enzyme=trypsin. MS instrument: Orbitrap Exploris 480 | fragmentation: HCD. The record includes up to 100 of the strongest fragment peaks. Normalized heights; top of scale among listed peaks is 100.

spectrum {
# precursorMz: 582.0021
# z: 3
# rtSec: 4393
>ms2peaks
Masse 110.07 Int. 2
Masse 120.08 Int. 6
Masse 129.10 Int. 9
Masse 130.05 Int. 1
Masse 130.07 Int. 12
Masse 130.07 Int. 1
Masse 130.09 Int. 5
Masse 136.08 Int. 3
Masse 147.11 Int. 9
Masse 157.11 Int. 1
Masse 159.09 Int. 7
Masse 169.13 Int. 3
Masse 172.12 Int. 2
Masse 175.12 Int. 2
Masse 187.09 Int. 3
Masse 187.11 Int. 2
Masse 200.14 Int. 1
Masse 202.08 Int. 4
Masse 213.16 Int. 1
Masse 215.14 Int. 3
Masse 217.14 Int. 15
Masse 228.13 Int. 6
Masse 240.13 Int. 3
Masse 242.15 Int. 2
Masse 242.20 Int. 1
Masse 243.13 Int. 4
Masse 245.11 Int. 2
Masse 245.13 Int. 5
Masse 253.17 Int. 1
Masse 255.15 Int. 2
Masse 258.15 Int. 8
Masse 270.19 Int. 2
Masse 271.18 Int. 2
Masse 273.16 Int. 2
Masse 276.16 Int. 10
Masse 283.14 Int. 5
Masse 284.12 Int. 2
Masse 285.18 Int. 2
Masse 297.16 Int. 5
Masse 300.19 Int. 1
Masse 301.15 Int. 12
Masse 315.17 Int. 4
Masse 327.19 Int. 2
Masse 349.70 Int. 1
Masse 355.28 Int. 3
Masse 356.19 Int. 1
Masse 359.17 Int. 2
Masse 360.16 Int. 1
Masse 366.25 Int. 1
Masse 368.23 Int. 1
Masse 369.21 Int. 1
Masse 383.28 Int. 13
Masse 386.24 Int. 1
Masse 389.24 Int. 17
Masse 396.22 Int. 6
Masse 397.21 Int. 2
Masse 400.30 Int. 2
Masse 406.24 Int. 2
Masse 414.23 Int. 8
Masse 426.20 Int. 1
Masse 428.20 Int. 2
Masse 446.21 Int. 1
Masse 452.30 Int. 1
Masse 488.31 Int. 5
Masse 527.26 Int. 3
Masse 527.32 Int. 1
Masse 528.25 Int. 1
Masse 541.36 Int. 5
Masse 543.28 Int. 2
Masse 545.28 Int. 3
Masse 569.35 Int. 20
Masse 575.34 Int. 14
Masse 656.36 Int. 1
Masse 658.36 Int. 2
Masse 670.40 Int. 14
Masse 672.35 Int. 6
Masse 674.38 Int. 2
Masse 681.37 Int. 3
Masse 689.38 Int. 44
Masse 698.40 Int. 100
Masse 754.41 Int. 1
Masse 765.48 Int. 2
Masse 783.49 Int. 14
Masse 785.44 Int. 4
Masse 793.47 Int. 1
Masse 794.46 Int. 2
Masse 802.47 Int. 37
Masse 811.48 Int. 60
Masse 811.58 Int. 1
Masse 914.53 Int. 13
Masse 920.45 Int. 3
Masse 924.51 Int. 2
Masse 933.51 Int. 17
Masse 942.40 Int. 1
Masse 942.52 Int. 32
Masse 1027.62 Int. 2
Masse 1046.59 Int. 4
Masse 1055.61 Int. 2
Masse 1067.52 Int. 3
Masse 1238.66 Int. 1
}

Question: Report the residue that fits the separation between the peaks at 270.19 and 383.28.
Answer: The gap equals 113.09 and corresponds to leucine or isoleucine (L/I), which has a residue mass of 113.08.

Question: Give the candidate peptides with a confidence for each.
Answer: RILWELMINSVIEK (99%)

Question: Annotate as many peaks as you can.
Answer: 129.10 y1-H2O, 130.09 y1-NH3, 147.11 y1, 159.09 imm(W), 187.11 int SV, 200.14 int IN-CO, 202.08 int NS, 213.16 int VI, 215.14 int EL-CO, 217.14 int LM-CO, 228.13 int IN, 242.20 a2, 243.13 int EL, 245.13 int LM, 253.17 b2-NH3, 258.15 y2-H2O, 270.19 b2, 276.16 y2, 283.14 int NSV-H2O, 285.18 b4++, 297.16 int INS-H2O, 300.19 int SVI, 301.15 int NSV, 315.17 int INS, 349.70 b5++, 355.28 a3, 359.17 int MIN, 366.25 b3-NH3, 383.28 b3, 389.24 y3, 406.24 b6++, 414.23 int INSV, 446.21 int MINS, 488.31 y4, 541.36 a4, 569.35 b4, 575.34 y5, 670.40 a5, 672.35 y6-NH3, 689.38 y6, 698.40 b5, 783.49 a6, 785.44 y7-NH3, 793.47 b6-H2O, 802.47 y7, 811.48 b6, 914.53 a7, 924.51 b7-H2O, 933.51 y8, 942.52 b7, 1027.62 a8, 1046.59 y9, 1055.61 b8, 1238.66 b10-H2O